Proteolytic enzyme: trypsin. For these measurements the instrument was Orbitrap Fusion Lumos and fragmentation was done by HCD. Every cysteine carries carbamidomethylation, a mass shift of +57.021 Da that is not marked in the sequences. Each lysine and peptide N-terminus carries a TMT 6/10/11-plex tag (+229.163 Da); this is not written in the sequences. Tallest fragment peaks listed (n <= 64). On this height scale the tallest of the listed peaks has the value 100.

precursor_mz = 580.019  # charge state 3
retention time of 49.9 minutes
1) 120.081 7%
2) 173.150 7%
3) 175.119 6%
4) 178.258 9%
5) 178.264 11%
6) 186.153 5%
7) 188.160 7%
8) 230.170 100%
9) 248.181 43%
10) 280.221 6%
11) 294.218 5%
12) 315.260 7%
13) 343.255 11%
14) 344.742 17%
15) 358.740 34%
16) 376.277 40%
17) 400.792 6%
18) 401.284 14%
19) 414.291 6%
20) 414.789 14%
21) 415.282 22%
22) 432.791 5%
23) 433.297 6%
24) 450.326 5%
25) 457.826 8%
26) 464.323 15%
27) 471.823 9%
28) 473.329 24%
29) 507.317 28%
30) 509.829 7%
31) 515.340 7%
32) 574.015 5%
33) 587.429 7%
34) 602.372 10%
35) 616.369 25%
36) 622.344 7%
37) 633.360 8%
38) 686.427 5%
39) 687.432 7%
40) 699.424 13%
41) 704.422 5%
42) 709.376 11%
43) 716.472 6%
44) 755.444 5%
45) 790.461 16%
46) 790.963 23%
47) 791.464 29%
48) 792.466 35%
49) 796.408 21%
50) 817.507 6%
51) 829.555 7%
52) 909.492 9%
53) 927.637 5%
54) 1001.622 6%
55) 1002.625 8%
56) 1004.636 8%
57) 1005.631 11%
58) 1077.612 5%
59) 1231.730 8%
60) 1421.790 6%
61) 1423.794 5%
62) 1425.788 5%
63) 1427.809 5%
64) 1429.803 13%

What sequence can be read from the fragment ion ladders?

For the precursor at m/z 580.019 in charge state 3+, the neutral mass is 1737.035 Da.

y series, read from the C-terminus, starting from water plus a proton (19.018):
y1 376.277: +357.259 = K(+229.16)
y2 507.317: +131.040 = M
y3 622.344: +115.027 = D
y4 709.376: +87.032 = S
y5 796.408: +87.032 = S
y6 909.492: +113.084 = L/I
Intact peptide (MH+) less the final y ion: 828.55 = unidentified residues

The b series goes from the N-terminus, and its starting value is a proton (1.007):
b1 587.429: +586.422 = K(+229.16) with the terminal +229.16
b2 716.472: +129.043 = E
b3 829.555: +113.083 = L/I
b? 1231.730: +402.175 = unidentified residues
MH+ - H2O - last b ion: 488.30 = maybe K(+229.16) + M; order not shown

We match the spectrum to KELLSSDMK, calculated mass 1737.031 Da. Telling L from I takes more than these masses.

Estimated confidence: high
Marked peaks:
230.17 cleaved tag
294.22 b1 2+
358.74 b2 2+
376.28 y1
415.28 b3 2+
471.82 b4 2+
507.32 y2
515.34 b5 2+
574.02 precursor-H2O 3+
587.43 b1
616.37 b7 2+
622.34 y3
709.38 y4
716.47 b2
796.41 y5
829.56 b3
909.49 y6
1231.73 b7